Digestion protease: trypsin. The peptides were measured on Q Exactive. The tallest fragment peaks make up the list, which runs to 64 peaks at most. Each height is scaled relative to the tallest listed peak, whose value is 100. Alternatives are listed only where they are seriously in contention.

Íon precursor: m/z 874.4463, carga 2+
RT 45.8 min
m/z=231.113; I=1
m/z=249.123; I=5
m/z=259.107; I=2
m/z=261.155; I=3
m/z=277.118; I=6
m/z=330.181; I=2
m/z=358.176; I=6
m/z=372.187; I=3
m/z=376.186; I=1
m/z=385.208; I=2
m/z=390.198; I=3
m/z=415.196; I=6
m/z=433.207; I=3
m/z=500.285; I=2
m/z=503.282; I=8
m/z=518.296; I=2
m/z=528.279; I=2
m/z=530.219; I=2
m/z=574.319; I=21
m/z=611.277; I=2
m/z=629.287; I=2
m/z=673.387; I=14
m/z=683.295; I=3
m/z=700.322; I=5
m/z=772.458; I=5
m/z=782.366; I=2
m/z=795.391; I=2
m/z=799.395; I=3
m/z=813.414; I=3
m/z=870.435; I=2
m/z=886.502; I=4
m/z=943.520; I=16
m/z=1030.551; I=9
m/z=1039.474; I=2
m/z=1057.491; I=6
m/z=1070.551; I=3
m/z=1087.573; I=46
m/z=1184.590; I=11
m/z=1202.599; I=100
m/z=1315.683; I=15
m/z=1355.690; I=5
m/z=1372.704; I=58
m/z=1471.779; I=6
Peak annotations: {"261.16": "y2", "390.20": "y3", "503.28": "y4", "574.32": "y5", "673.39": "y6", "772.46": "y7", "886.50": "y8", "943.52": "y9", "1030.55": "y10", "1087.57": "y11", "1202.60": "y12", "1315.68": "y13", "1372.70": "y14", "1471.78": "y15", "277.12": "b2", "376.19": "b3", "433.21": "b4", "372.19": "y3-H2O", "1070.55": "y11-NH3", "1184.59": "y12-H2O", "1355.69": "y14-NH3", "259.11": "b2-H2O", "358.18": "b3-H2O", "415.20": "b4-H2O", "528.28": "b5-H2O", "700.32": "b7-H2O", "1057.49": "b11-H2O", "249.12": "a2", "385.21": "internal VGID"}
Leading candidate: EFVGIDGSGNVVALENK
ID confidence: 99%
PTMs: none
Chemical formula: C76H122N20O27
Monoisotopic mass: 1746.8788 Da
Bonds covered: 14 of 16
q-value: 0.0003
Observed mass: 1746.878 Da
Residues the ladder does not order: E1-F2, N16-K17